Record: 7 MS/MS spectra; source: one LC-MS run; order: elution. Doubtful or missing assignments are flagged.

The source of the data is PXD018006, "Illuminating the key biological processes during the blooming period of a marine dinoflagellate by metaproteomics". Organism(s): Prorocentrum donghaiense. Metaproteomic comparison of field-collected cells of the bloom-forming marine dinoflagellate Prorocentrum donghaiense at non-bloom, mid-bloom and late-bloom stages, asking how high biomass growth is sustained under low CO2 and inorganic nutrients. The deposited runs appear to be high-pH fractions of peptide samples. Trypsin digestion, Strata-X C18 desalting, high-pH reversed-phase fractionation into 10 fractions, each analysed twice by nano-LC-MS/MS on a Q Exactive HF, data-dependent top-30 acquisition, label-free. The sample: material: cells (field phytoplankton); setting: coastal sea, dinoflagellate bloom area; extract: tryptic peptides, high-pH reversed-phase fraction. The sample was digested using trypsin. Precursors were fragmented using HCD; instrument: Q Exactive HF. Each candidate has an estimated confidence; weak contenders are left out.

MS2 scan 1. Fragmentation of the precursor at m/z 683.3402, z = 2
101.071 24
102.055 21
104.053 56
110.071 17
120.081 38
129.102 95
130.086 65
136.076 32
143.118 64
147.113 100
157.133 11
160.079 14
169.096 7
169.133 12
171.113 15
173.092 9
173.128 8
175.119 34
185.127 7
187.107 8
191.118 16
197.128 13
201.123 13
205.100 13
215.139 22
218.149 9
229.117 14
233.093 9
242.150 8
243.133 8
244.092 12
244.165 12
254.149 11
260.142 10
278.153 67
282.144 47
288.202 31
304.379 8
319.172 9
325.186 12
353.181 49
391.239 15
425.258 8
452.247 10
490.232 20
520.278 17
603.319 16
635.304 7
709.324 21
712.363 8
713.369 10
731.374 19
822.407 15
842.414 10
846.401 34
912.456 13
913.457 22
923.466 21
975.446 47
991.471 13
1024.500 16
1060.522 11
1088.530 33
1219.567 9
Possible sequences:
#1 MTK(me)DLQDELMK | 0.85
What each peak is:
ion	m/z
y1	147.113
y2	278.153
y3	391.239
y4	520.278
y5	635.304
y8	991.471
b2	233.093
b4	490.232
b5	603.319
b6	731.374
b7	846.401
b8	975.446
b9	1088.530
b10	1219.567
y1-H2O	129.102
y1-NH3	130.086
y2-H2O	260.142
b6-H2O	713.369
a2	205.100
imm. Q	101.071
imm. E	102.055
imm. M	104.053

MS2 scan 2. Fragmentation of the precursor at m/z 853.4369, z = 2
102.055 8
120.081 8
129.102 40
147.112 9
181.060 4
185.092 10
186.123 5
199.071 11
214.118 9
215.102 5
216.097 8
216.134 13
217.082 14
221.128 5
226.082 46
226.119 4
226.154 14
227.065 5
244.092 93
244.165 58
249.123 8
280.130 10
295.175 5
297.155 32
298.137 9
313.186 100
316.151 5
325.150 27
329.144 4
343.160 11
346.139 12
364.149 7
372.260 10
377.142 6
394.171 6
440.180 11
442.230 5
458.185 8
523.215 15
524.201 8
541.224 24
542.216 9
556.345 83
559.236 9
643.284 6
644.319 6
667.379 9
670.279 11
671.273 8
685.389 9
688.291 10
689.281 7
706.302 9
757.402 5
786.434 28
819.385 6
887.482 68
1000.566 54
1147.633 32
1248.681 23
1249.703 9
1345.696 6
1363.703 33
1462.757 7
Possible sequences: no peptide assigned

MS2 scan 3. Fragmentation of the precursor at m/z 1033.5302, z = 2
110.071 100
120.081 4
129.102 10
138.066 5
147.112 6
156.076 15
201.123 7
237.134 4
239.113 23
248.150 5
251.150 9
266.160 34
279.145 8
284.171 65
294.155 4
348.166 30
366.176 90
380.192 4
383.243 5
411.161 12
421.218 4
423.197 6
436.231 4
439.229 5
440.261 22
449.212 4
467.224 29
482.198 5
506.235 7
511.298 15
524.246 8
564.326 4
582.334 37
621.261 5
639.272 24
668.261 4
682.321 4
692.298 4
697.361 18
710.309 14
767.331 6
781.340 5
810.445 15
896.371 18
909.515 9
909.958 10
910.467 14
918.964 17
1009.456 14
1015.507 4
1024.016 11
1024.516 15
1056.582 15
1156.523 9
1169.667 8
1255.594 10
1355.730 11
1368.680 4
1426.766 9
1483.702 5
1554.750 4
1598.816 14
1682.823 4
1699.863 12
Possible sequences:
#1 DIHTGDAGEIFVIDAAGVHK selected as M+1 | 0.90
What each peak is:
ion	m/z
y1	147.112
y2	284.171
y3	383.243
y4	440.261
y5	511.298
y6	582.334
y7	697.361
y8	810.445
y9	909.515
y10	1056.582
y11	1169.667
y13	1355.730
y14	1426.766
y16	1598.816
y17	1699.863
y18^2	918.964
b3	366.176
b4	467.224
b5	524.246
b6	639.272
b7	710.309
b8	767.331
b9	896.371
b10	1009.456
b11	1156.523
b12	1255.594
b13	1368.680
b14	1483.702
b15	1554.750
y1-H2O	129.102
y2-H2O	266.160
y18-H2O^2	909.958
b3-H2O	348.166
b4-H2O	449.212
b5-H2O	506.235
b6-H2O	621.261
b7-H2O	692.298
a2	201.123
a4	439.229
precursor-H2O^2	1024.016
int(VH)	237.134
int(HT)	239.113
int(IH)	251.150
int(GVH)	294.155
int(HTGD)	411.161
imm. H	110.071
imm. F	120.081
y18-H2O^2 iso1	910.467
precursor-H2O^2 iso1	1024.516

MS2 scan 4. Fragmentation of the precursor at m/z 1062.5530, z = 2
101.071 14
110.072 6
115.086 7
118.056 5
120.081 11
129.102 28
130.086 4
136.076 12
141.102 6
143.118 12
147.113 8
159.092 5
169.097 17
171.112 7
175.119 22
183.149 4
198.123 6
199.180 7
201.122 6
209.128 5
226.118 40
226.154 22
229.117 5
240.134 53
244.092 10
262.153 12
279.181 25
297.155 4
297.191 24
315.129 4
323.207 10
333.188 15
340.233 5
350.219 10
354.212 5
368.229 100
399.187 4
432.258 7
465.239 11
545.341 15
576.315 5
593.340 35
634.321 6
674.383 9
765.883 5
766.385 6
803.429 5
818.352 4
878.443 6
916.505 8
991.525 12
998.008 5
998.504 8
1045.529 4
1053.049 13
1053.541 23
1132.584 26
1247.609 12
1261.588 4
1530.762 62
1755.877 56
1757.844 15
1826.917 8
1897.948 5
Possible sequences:
#1 KPAAPQPSVDSELEELVASR selected as M+1 | 0.99
What each peak is:
ion	m/z
y1	175.119
y2	262.153
y3	333.188
y4	432.258
y5	545.341
y6	674.383
y7	803.429
y8	916.505
y10	1132.584
y11	1247.609
y14	1530.762
y14^2	765.883
y16	1755.877
y16^2	878.443
y17	1826.917
y18	1897.948
y19^2	998.008
b2	226.154
b3	297.191
b4	368.229
b6	593.340
b10	991.525
b2-NH3	209.128
b3-H2O	279.181
b4-H2O	350.219
b6-NH3	576.315
a4	340.233
precursor-H2O^2	1053.049
precursor-NH3^2	1053.541
int(PA-CO)	141.102
int(VA-CO)	143.118
int(PA)	169.097
int(VA)	171.112
int(PQ-CO)	198.123
int(PQ)	226.118
int(PAA)	240.134
int(APQ)	297.155
int(PSVD)	399.187
imm. Q	101.071
y14^2 iso1	766.385
y19^2 iso1	998.504

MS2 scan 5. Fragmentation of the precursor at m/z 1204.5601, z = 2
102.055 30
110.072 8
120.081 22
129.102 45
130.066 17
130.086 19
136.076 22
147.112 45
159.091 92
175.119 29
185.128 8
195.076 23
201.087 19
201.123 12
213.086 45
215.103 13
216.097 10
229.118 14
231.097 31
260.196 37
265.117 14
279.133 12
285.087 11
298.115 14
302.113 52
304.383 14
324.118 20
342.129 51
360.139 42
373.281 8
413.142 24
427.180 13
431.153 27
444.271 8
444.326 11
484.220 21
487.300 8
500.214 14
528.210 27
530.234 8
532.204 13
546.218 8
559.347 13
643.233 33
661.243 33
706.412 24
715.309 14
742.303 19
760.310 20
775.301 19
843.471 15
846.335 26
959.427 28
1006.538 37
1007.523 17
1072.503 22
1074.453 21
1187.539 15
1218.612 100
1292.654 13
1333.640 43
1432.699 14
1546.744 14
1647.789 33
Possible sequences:
#1 ETEWDVTNPDPDYHFDAILK selected as M+3 | 0.99
What each peak is:
ion	m/z
y1	147.112
y2	260.196
y3	373.281
y5	559.347
y6	706.412
y7	843.471
y8	1006.538
y10	1218.612
y11	1333.640
b2	231.097
b3	360.139
b4	546.218
b5	661.243
b6	760.310
y1-H2O	129.102
y1-NH3	130.086
b2-H2O	213.086
b3-H2O	342.129
b4-H2O	528.210
b5-H2O	643.233
b6-H2O	742.303
a1	102.055
int(AI)	185.128
int(VT)	201.123
int(DV)	215.103
int(TN)	216.097
int(WD)	302.113
int(EWD-H2O)	413.142
int(EWD)	431.153
int(TEWD)	532.204
int(PDYHFD)	775.301
imm. H	110.072
imm. F	120.081
imm. Y	136.076
imm. W	159.091

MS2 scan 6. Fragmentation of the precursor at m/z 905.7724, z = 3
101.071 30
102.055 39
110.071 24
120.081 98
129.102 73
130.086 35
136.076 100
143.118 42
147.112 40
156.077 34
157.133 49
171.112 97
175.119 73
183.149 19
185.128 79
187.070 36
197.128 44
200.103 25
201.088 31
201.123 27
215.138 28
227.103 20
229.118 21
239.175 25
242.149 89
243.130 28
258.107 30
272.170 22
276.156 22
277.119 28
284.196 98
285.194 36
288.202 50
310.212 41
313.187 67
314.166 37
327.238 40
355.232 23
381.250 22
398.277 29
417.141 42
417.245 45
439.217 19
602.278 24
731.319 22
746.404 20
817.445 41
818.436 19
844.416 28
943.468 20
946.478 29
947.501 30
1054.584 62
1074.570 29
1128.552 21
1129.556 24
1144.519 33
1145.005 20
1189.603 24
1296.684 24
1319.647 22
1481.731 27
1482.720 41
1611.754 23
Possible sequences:
#1 LGLAAGEMMDLEYEDKEATLDELR selected as M+3 | 0.90
What each peak is:
ion	m/z
y1	175.119
y2	288.202
y3	417.245
y6	746.404
y7	817.445
y8	946.478
y9	1074.570
y10	1189.603
b2	171.112
b3	284.196
b4	355.232
a2	143.118
a4	327.238
int(AAG)	200.103
int(GLA)	242.149
int(AGE)	258.107
int(GLAA)	313.187
imm. E	102.055
imm. Y	136.076

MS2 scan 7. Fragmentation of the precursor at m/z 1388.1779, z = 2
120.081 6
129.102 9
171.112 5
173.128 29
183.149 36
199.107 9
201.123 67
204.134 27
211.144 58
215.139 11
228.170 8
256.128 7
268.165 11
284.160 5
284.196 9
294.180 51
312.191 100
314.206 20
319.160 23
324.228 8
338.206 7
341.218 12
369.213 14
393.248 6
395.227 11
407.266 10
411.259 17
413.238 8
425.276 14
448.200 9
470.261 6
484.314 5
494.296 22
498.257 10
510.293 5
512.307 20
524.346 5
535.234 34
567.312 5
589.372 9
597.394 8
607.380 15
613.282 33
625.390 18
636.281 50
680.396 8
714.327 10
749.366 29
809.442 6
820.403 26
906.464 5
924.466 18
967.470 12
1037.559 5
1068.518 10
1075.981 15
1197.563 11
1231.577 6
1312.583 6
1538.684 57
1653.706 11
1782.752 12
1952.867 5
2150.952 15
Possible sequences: unidentified